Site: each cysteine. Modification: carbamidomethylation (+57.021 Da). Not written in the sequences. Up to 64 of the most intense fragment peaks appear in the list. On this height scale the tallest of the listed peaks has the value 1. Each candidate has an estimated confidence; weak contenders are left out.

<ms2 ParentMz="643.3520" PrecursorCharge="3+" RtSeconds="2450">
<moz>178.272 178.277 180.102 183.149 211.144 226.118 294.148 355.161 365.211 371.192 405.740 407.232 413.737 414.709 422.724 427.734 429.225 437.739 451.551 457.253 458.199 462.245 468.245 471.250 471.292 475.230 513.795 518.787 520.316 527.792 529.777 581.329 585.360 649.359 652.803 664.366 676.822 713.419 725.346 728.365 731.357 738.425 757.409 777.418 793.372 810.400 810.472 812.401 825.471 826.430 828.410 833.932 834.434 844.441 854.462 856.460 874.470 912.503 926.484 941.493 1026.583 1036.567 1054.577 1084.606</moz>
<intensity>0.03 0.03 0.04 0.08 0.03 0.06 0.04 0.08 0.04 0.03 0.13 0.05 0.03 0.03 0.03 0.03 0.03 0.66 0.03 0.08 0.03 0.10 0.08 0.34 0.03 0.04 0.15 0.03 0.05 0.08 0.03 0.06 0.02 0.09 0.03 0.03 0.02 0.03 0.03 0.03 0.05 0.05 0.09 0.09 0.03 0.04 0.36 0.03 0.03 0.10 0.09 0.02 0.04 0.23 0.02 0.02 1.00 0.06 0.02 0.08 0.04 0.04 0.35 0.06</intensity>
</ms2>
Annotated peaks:
- 294.148: y2
- 407.232: y3
- 520.316: y4
- 649.359: y5
- 777.418: y6
- 874.470: y7
- 437.739: y7^2+
- 1084.606: y9
- 757.409: b6
- 844.441: b7
- 422.724: b7^2+
- 941.493: b8
- 471.250: b8^2+
- 1054.577: b9
- 527.792: b9^2+
- 585.360: y5-64
- 713.419: y6-64
- 810.472: y7-64
- 856.460: y7-18
- 405.740: y7-64^2+
- 429.225: y7-17^2+
- 826.430: b7-18
- 462.245: b8-18^2+
- 1036.567: b9-18
- 518.787: b9-18^2+
- 1026.583: a9
- 183.149: PI-28 internal
- 211.144: PI internal
- 226.118: PQ internal
- 355.161: PQE internal
- 371.192: QEL internal
- 468.245: IPQE internal
- 581.329: PQELL internal
- 728.365: PQELLM[Oxidation] internal
Leading candidate: KKEEEISPIPQELLM[Oxidation]K (prob. 99%)
Elemental formula: C85H146N20O28S; Monoisotopic mass: 1927.0336 Da; Precursor mass error: +0.3 ppm; Share of listed intensity explained: 79%; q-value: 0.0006; Protein match: DNA replication licensing factor MCM2 (MCM2, P29469); Protein positions: 750-765; Species: Saccharomyces cerevisiae

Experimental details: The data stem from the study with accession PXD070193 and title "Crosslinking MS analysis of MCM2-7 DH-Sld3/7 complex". Species: Saccharomyces cerevisiae. The sample: run type: fraction series; material: purified MCM2-7 double hexamer-Sld3/Sld7 protein complex; treatment: BS3 crosslinking; dose: 5 mM BS3; extract: tryptic peptides, size exclusion enriched crosslinked peptides; fraction: SEC fraction 9. The peptides come from proteins digested with trypsin. Instrument | Orbitrap Fusion Lumos.